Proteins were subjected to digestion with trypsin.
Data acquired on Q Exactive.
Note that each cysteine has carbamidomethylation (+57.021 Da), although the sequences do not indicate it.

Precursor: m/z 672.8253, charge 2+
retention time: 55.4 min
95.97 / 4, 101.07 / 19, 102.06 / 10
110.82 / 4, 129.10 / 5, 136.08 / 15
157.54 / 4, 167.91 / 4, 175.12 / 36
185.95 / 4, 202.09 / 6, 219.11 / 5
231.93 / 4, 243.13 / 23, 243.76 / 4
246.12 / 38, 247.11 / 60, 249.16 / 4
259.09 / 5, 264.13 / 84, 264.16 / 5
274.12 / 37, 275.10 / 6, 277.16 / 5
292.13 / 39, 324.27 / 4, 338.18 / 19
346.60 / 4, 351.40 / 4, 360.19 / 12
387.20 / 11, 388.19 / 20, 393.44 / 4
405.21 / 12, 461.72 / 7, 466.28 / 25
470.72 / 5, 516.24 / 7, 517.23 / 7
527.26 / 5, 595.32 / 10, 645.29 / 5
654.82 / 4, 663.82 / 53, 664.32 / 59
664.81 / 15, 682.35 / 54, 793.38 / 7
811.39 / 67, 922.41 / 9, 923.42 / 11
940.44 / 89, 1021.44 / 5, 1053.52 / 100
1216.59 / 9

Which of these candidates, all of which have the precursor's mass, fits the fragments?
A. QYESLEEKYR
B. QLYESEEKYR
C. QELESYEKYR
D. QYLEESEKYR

D (QYLEESEKYR).

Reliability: almost certain, 99%
Fragment matches:
a1 101.07
Imm-E 102.06
Imm-Y 136.08
y1 175.12
internal LE 243.13
internal YL-CO 249.16
internal EE 259.09
a2 264.13
b2-H2O 274.12
b2-NH3 275.10
internal YL 277.16
b2 292.13
y2 338.18
b3-H2O 387.20
b3-NH3 388.19
b3 405.21
y7-H2O^2 461.72
y3 466.28
y7^2 470.72
b4-H2O 516.24
b4-NH3 517.23
y8^2 527.26
y4 595.32
b5-H2O 645.29
precursor-H2O^2 663.82
precursor-NH3^2 664.32
y5 682.35
y6-H2O 793.38
y6 811.39
y7-H2O 922.41
y7-NH3 923.42
y7 940.44
y8 1053.52
y9 1216.59